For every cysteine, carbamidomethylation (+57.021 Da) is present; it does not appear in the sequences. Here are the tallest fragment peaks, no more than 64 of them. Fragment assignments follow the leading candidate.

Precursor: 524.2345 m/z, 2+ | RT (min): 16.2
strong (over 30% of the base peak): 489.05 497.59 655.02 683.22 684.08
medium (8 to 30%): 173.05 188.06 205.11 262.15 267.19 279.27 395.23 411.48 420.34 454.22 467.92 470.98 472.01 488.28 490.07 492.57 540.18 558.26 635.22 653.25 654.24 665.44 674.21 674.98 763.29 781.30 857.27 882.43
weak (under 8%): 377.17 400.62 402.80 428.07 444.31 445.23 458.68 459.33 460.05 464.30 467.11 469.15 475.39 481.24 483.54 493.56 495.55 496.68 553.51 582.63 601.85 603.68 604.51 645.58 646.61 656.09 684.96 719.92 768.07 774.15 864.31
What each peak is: 267.19 [y2], 395.23 [y3], 558.26 [y4], 173.05 [b2], 653.25 [b6], 781.30 [b7], 882.43 [b8], 377.17 [y3-H2O], 635.22 [b6-H2O], 763.29 [b7-H2O], 864.31 [b8-H2O]
Sequences that fit:
#1 TATSEYQTF, 99%
Mods: none; Calculated mass: 1046.4557 Da; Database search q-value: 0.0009; Species: Homo sapiens; Specificity: one end was not made by the enzyme

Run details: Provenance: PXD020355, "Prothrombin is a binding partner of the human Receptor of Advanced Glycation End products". Sampled organism(s): Homo sapiens. The study searched for new binding partners of the receptor for advanced glycation end products (RAGE) in human plasma. It used pull-down assays with the RAGE ectodomain, separated the bound proteins by SDS-PAGE, and identified excised gel bands by LC-MS/MS. Each run is one gel spot or band from a pull-down experiment. Pull-down from human plasma with the RAGE ectodomain, SDS-PAGE, in-gel reduction/alkylation, sequential trypsin then chymotrypsin digestion; nanoLC on a C18 PepMap column, LTQ-Orbitrap XL, positive ESI, DDA with top-9 CID. Protease used: trypsin. Fragmentation: CID. Fragment tolerance: 0.5 m/z.